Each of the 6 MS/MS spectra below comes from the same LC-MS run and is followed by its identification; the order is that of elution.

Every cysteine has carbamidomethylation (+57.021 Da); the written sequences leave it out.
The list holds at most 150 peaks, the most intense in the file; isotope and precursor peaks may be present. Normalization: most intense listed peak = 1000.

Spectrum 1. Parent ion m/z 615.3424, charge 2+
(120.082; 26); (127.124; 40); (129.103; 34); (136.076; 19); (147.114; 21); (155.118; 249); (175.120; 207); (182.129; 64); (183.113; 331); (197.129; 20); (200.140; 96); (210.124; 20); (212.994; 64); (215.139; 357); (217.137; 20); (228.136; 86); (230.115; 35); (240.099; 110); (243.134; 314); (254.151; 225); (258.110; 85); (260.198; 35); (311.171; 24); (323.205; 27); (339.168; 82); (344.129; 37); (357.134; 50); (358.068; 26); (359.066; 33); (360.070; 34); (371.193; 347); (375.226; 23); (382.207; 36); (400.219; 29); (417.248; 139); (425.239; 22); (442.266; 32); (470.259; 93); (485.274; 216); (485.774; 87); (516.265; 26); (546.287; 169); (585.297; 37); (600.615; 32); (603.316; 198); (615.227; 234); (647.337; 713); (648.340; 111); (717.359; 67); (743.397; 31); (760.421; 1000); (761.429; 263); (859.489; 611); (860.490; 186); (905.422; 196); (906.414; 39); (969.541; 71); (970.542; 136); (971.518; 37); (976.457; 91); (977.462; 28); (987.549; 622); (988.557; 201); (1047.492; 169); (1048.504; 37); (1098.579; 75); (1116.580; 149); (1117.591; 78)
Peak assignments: 175.120 y1, 417.248 y3, 546.287 y4, 647.337 y5, 760.421 y6, 859.489 y7, 987.549 y8, 243.134 b2, 371.193 b3, 470.259 b4, 400.219 y3-17, 743.397 y6-17, 969.541 y8-18, 485.274 y8-18^2+, 1098.579 y9-18, 215.139 a2, 442.266 a4, 200.140 internal QV-28, 228.136 internal QV, 230.115 internal EQ-28, 240.099 internal EQ-18, 258.110 internal EQ, 485.774 y8-18^2+ M+1, 648.340 y5 M+1, 761.429 y6 M+1, 860.490 y7 M+1, 988.557 y8 M+1
ID: IEQVITELER, 99%
Monoisotopic mass: 1228.6663 Da; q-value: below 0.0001; Source protein: ABC transporter, periplasmic substrate-binding protein (BruAb1_1026, Q57DA8); Location: 300-309; Order taken from the database: I1-E2, L8-E9

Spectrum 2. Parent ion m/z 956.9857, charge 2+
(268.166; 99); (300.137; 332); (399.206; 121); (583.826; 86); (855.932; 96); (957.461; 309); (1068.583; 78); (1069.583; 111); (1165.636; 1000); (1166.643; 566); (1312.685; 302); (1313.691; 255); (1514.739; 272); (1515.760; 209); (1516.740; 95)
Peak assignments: 1068.583 y10, 1165.636 y11, 1312.685 y12, 1514.739 y14, 300.137 b3, 399.206 b4, 268.166 internal PAV, 1166.643 y11 M+1, 1313.691 y12 M+1
ID: MPAVSDFPPVAQAEINAR, 90%
Monoisotopic mass: 1911.9513 Da; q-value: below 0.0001; Source protein: Cell division protein FtsZ (ftsZ, Q57C84); Location: 451-468; Order taken from the database: M1-A3, S5-D6, P9-R18

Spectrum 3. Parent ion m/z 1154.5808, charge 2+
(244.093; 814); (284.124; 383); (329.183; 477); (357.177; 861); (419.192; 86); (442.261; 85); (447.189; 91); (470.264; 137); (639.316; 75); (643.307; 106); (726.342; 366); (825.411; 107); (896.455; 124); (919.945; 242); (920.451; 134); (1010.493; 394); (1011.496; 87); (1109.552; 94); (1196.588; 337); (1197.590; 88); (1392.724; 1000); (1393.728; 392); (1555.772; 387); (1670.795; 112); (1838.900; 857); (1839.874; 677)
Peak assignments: 639.316 y7, 726.342 y8, 825.411 y9, 896.455 y10, 1010.493 y11, 1109.552 y12, 1196.588 y13, 1392.724 y15, 1555.772 y16, 1670.795 y17, 1838.900 y19, 919.945 y19^2+, 244.093 b3, 357.177 b4, 470.264 b5, 329.183 a4, 284.124 internal PAD, 447.189 internal PADY, 643.307 internal PADYPV, 920.451 y19^2+ M+1, 1011.496 y11 M+1, 1197.590 y13 M+1, 1393.728 y15 M+1
ID: DAGLLPADYPVSVNAVSGYTGGGK, 99%
Monoisotopic mass: 2307.1383 Da; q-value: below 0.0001; Source protein: N-acetyl-gamma-glutamyl-phosphate reductase (argC, Q57DW4); Location: 131-154; Order taken from the database: D1-G3, P6-A7, P10-V11, G18-K24

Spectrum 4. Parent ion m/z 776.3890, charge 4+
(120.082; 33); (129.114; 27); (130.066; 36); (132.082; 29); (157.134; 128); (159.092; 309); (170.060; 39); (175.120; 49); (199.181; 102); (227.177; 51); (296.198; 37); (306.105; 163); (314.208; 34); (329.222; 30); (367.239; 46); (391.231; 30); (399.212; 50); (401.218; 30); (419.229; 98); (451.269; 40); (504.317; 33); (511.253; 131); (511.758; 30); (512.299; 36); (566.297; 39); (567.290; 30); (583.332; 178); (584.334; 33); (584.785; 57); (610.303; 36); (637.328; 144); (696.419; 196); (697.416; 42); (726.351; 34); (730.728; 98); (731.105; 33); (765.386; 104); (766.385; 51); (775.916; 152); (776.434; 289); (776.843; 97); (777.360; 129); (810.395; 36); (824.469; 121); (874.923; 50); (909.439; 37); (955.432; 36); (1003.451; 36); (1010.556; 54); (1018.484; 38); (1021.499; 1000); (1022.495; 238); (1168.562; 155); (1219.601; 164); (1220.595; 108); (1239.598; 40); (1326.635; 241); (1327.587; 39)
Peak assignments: 175.120 y1, 399.212 y3, 512.299 y4, 583.332 y5, 696.419 y6, 824.469 y7, 1010.556 y8, 567.290 y14^3+, 566.297 y5-17, 1018.484 y18-18^2+, 1219.601 y21-18^2+, 157.134 a2, 120.082 Imm-F, 129.114 Imm-R, 159.092 Imm-W, 584.334 y5 M+1, 697.416 y6 M+1
ID: AIPNHNVFRPADAVETAECWQLALHSR, 90%
Monoisotopic mass: 3101.5254 Da; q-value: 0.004; Source protein: Transketolase (tkt, Q57BF3); Location: 482-508; Order taken from the database: A1-A13, V14-C19, H25-S26

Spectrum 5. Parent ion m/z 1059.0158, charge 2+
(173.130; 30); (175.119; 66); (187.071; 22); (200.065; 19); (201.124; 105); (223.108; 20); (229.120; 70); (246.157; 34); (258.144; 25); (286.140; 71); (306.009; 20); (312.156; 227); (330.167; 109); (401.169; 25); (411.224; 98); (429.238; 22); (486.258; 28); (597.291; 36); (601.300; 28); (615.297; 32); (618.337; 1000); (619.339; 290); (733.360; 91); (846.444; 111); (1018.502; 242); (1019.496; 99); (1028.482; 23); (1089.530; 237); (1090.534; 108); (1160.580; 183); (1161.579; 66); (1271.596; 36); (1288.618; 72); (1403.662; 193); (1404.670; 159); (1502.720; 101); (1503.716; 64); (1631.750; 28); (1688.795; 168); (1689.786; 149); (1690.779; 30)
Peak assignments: 175.119 y1, 246.157 y2, 618.337 y5, 733.360 y6, 846.444 y7, 1018.502 y9, 1089.530 y10, 1160.580 y11, 1288.618 y12, 1403.662 y13, 1502.720 y14, 1631.750 y15, 1688.795 y16, 229.120 b2, 330.167 b3, 429.238 b4, 486.258 b5, 615.297 b6, 1028.482 b10, 1271.596 b13, 601.300 y5-17, 312.156 b3-18, 411.224 b4-18, 597.291 b6-18, 201.124 a2, 187.071 internal GE, 258.144 internal TVG, 286.140 internal VGE, 401.169 internal GEVD, 619.339 y5 M+1, 1090.534 y10 M+1, 1161.579 y11 M+1, 1404.670 y13 M+1, 1503.716 y14 M+1, 1689.786 y16 M+1, 1690.779 y16 M+2
ID: DITVGEVDQAAGDLDPQFAR, 99%
Monoisotopic mass: 2116.0073 Da; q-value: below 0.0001; Source protein: Parvulin-like PPIase (BruAb1_1919, Q57AV6); Location: 71-90; Order taken from the database: D1-I2, G12-D13, P16-F18

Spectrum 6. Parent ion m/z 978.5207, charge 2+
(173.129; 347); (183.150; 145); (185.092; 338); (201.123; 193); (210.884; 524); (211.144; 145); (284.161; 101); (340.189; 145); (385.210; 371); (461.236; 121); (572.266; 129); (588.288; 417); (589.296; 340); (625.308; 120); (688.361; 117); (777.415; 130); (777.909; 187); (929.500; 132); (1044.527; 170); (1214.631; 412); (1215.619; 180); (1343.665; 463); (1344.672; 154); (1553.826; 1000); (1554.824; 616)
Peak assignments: 461.236 y4, 688.361 y6, 929.500 y8, 1044.527 y9, 1214.631 y11, 1343.665 y12, 1553.826 y14, 777.415 y14^2+, 201.123 b2, 572.266 y5-17, 284.161 b3-18, 385.210 b4-18, 173.129 a2, 183.150 internal PI-28, 211.144 internal PI, 1344.672 y12 M+1, 1554.824 y14 M+1
ID: SLTTPIEGIDQLVQNAEK, 90%
Monoisotopic mass: 1955.0211 Da; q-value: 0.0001; Source protein: CydA, cytochrome d ubiquinol oxidase, subunit I (cydA, Q577R6); Location: 300-317; Order taken from the database: S1-L2, P5-I6, G8-I9, Q11-L12, V13-Q14, N15-K18

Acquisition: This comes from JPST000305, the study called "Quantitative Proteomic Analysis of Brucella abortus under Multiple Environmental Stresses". Taxonomy: Brucella abortus. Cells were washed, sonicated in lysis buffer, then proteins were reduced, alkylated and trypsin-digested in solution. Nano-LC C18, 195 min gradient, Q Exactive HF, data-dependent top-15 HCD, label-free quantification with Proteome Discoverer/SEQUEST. The sample: strain: 104-M; material: cells. The sample was digested using trypsin.